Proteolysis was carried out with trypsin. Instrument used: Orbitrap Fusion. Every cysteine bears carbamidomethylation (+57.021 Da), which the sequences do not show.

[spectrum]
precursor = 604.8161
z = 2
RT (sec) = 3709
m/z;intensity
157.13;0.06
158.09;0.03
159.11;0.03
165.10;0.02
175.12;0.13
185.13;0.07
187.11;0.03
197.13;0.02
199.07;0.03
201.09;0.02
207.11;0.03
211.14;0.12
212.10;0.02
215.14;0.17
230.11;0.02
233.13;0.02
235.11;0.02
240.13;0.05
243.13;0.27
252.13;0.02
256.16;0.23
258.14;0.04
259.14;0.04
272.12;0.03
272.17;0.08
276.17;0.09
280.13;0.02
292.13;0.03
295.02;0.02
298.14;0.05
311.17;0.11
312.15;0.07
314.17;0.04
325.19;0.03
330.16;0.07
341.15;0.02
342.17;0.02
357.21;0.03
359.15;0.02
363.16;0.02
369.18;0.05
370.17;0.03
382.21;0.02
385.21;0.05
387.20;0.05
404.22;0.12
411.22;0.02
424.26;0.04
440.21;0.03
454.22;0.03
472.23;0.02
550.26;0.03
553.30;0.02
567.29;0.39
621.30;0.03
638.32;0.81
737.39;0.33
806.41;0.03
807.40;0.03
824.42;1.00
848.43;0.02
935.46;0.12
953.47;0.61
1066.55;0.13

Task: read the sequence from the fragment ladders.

A precursor at m/z 604.8161 with charge 2+ means a neutral mass of 1207.618 Da.

y ladder from the C-terminus, baseline water + proton = 19.018:
y1 175.12: +156.10 = R
y2 276.17: +101.05 = T
y3 404.22: +128.05 = Q
y4 567.29: +163.07 = Y
y5 638.32: +71.03 = A
y6 737.39: +99.07 = V
y7 824.42: +87.03 = S
y8 953.47: +129.05 = E
y9 1066.55: +113.08 = L/I
What is left from the last y ion to MH+: 142.07 = possibly A + A

b-ion series, N-terminus onward, starting at 1.007 (a proton):
b ion 256.16: +255.15 = a gap that fits R + V (order open)
b ion 385.21: +129.05 = E

What the steps support is <gap 142.07>LESVAYQTR; they leave the rest open. Read L as L or I.

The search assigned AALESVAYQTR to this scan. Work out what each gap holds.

Gap 142.07 -> AA (142.074)
Whole peptide: calculated 1207.620 Da, measured 1207.618.

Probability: 0.99
Fragment annotation:
824.42 y7
638.32 y5
953.47 y8
567.29 y4
737.39 y6
243.13 int(LE)
256.16 b3
215.14 int(LE-CO)
175.12 y1
1066.55 y9
404.22 y3
935.46 y8-H2O
276.17 y2
330.16 int(LES)
185.13 int(AL)
312.15 int(LES-H2O)
157.13 int(AL-CO)
387.20 y3-NH3
240.13 int(SVA-H2O)
385.21 b4
259.14 y2-NH3
314.17 int(ALE)
258.14 int(SVA)
806.41 y7-H2O
292.13 int(YQ)
357.21 a4
550.26 y4-NH3
454.22 b5-H2O
158.09 y1-NH3
621.30 y5-NH3
159.11 int(SV-CO)
187.11 int(SV)
207.11 int(AY-CO)
807.40 y7-NH3
230.11 int(QT)
235.11 int(AY)
553.30 b6-H2O
363.16 int(AYQ)
212.10 int(QT-H2O)